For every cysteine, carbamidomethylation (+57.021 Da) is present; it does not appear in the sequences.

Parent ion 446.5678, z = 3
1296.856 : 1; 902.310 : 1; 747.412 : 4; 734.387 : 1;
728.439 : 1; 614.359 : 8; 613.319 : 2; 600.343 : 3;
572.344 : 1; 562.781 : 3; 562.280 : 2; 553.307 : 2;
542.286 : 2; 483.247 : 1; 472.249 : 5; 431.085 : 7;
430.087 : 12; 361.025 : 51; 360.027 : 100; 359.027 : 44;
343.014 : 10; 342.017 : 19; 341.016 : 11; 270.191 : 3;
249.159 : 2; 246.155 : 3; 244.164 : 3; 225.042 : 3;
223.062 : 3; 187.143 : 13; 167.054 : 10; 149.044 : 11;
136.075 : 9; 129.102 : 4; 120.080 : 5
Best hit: TIGTSMFKPEAR 90%
Mods: none; Molecular formula: C58H96N16O18S; Calculated mass: 1336.6809 Da; Explained intensity: 11%; Bonds covered: 6 of 11; Source protein: Membrane protein (MSMEG_0750, A0QQG9); Residues: 105-116; Species: Mycolicibacterium smegmatis; Neutral mass: 1336.682 Da; Order taken from the database: T1-I2, G3-T4, S5-M6, P9-E10, A11-R12
Marked peaks:
120.080	imm. F
187.143	a2
244.164	a3
246.155	y2
472.249	y4
483.247	y8 2+
562.280	y10 2+
600.343	y5
747.412	y6

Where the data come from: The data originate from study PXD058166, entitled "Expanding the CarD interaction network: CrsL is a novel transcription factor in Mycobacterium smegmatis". Taxon: Mycolicibacterium smegmatis. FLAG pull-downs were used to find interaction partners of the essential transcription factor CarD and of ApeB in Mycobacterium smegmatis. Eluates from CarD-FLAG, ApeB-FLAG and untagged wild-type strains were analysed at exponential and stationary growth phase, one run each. The digesting enzyme was trypsin. Instrument and fragmentation method: Orbitrap Fusion Lumos, HCD.